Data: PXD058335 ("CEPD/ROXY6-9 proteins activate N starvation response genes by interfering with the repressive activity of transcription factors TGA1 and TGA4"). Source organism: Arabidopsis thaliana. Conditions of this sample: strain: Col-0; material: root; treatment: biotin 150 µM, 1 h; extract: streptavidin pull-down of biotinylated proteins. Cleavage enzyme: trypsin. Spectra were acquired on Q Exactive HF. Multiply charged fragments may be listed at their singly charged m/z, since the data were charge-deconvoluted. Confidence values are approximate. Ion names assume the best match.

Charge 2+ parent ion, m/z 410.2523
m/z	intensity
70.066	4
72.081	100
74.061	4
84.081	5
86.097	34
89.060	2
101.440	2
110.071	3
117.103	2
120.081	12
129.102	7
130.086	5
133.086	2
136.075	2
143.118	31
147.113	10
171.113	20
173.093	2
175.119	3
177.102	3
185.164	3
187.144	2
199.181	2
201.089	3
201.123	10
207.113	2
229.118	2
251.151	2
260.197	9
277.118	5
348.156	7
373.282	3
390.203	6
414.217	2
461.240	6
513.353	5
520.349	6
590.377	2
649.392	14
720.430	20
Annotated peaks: 147.113 -> y1 | 260.197 -> y2 | 373.282 -> y3 | 520.349 -> y4 | 649.392 -> y5 | 720.430 -> y6 | 171.113 -> b2 | 129.102 -> y1-H2O | 130.086 -> y1-NH3 | 143.118 -> a2 | 173.093 -> internal AE-CO | 201.089 -> internal AE | 277.118 -> internal EF | 348.156 -> internal AEF | 390.203 -> internal EFL | 461.240 -> internal AEFL | 72.081 -> imm V | 84.081 -> imm K-NH3 | 86.097 -> imm L/I | 120.081 -> imm F
Plausible peptides: {"VAEFLIK": "fairly confident, 90%", "GIEFLIK": "doubtful, 5%"}
Molecular formula: C40H66N8O10 | Monoisotopic mass: 818.4902 Da | Precursor error: -0.2 ppm | Precursor neutral mass: 818.490 Da | Order taken from the database: none